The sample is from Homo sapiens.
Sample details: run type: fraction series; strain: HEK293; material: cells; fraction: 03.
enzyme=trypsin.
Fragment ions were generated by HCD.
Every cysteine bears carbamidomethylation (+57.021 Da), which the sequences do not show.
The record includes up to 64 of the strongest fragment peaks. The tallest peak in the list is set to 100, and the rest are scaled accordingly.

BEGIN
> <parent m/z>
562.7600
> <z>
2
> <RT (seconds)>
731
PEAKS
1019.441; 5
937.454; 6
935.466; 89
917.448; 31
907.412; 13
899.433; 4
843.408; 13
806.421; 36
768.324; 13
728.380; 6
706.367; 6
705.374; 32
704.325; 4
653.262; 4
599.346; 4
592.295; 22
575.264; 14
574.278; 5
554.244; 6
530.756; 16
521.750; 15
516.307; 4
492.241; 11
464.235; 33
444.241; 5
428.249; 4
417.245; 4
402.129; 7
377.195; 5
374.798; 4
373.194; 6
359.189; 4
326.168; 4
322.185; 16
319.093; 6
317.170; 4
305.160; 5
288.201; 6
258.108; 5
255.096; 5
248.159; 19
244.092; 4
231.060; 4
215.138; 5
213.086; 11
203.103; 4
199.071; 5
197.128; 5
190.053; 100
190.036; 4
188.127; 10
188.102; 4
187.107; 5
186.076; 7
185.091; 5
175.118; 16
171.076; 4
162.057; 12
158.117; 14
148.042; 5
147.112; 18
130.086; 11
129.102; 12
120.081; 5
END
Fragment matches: y1-H2O = 129.102, y1-NH3 = 130.086, y1 = 147.112, a1 = 162.057, b1 = 190.053, TL-H2O internal = 197.128, TL internal = 215.138, y2 = 248.159, b2-CH4SO = 255.096, b2 = 319.093, y3-H2O = 359.189, b3-H2O = 402.129, y4 = 464.235, p-CH4SO^2+ = 530.756, p-NH3^2+ = 554.244, y5-H2O = 574.278, y5-NH3 = 575.264, y5 = 592.295, y6 = 705.374, y7 = 806.421, y8-H2O = 917.448, y8 = 935.466
Proposed sequence: (ac)-M(ox)ETLQSETK - 99%
Mods: acetylation on the N-terminus and oxidation on M1
Theoretical neutral mass: 1123.5067 Da
Precursor error: -1.1 ppm
Share of listed intensity explained: 63%
Cleavages seen: 7 of 8
Organism: Homo sapiens
Neutral mass: 1123.505 Da